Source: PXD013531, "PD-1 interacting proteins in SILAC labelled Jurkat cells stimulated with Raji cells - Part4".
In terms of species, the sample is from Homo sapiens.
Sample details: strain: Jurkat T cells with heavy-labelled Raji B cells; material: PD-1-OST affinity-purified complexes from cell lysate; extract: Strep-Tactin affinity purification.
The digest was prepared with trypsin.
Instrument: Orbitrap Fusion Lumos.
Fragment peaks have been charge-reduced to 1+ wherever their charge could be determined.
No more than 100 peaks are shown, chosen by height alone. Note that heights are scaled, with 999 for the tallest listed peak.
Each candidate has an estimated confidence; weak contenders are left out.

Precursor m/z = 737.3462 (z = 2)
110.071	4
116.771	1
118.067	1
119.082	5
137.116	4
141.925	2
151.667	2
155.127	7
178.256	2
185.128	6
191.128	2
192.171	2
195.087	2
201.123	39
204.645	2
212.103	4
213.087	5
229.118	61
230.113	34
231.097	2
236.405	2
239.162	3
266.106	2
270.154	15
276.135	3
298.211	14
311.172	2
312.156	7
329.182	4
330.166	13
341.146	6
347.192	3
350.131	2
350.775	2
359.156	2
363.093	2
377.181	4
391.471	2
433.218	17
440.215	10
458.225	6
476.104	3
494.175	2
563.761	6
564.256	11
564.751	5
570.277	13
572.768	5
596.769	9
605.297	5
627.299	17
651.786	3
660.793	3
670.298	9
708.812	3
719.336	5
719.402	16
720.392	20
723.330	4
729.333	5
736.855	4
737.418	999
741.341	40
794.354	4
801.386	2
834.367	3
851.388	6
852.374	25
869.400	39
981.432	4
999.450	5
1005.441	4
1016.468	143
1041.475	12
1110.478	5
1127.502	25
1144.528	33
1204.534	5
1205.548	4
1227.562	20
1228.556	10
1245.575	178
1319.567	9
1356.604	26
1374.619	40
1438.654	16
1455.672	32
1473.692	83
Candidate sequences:
1) VETQFQNGHYDK(+8.01) (99%)
Calculated mass: 1472.6776 Da; Error: +0.2 ppm; Bond coverage: 11 of 11; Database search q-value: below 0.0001; Protein: Acetyl-CoA carboxylase 1 (ACACA, Q13085); Organism: Homo sapiens; Measured neutral mass: 1472.678 Da; Residues whose order the peaks leave open: none
Labelled peaks:
- immonium H, 110.07
- y1-H2O, 137.12
- y1, 155.13
- GH internal, 195.09
- a2, 201.12
- TQ-H2O internal, 212.10
- ET-H2O internal, 213.09
- b2, 229.12
- TQ internal, 230.11
- ET internal, 231.10
- y2, 270.15
- QF internal, 276.14
- b3-H2O, 312.16
- b3, 330.17
- ETQ-H2O internal, 341.15
- ETQ internal, 359.16
- TQF internal, 377.18
- y3, 433.22
- b4-H2O, 440.22
- b4, 458.23
- y9-H2O(2+), 563.76
- y9-NH3(2+), 564.26
- y4, 570.28
- y9(2+), 572.77
- b5, 605.30
- y5, 627.30
- y6-H2O, 723.33
- y6, 741.34
- y7-H2O, 851.39
- y7-NH3, 852.37
- y7, 869.40
- y8-NH3, 999.45
- y8, 1016.47
- b9, 1041.48
- y9-NH3, 1127.50
- y9, 1144.53
- b10, 1204.53
- b10+i, 1205.55
- y10-H2O, 1227.56
- y10-H2O+i, 1228.56
- y10, 1245.58
- b11, 1319.57
- y11-H2O, 1356.60
- y11, 1374.62
- precursor, 1473.69